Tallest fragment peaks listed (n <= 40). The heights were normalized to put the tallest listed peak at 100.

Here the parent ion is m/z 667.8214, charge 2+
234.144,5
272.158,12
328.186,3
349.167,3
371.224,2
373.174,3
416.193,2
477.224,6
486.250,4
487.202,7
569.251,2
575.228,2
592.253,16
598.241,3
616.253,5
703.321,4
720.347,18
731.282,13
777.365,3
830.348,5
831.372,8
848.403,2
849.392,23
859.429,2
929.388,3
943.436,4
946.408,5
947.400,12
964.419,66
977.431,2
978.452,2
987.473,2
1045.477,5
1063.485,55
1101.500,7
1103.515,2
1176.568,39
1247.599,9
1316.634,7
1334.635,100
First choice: SALVDEKDQDSK
Conf.: very high
Alternative assignments: none
Modifications: none
Molecular formula: C54H91N15O24
Backbone bonds with an ion: 10 of 11
From protein: Glutaredoxin-related protein 5, mitochondrial (Glrx5, Q80Y14)
Organism: Mus musculus
Measured neutral mass: 1333.628 Da
Order not fixed by the main ion series: S11-K12
Ions assigned: parent 1334.635, y8 964.419, y9 1063.485, y10 1176.568, y7 849.392, y6 720.347, y5 592.253, b3 272.158, y8-NH3 947.400, y11 1247.599, y7-H2O 831.372, b10 1101.500, y4 477.224, y8-H2O 946.408, y2 234.144, y9-H2O 1045.477, y6-NH3 703.321, b5 486.250, internal LVD 328.186, y3 349.167, b4 371.224, y7-H2O²⁺ 416.193, y5-NH3 575.228

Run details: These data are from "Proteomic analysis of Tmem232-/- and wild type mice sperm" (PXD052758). Species sampled: Mus musculus. Sample details: material: sperm from caudal epididymis; time: 8 weeks old; multiplexed genotypes: Tmem232 knockout and wild type. Proteins were subjected to digestion with trypsin. The data come from timsTOF Pro. Processing: isotope clusters collapsed and converted to charge 1; other peaks left as measured.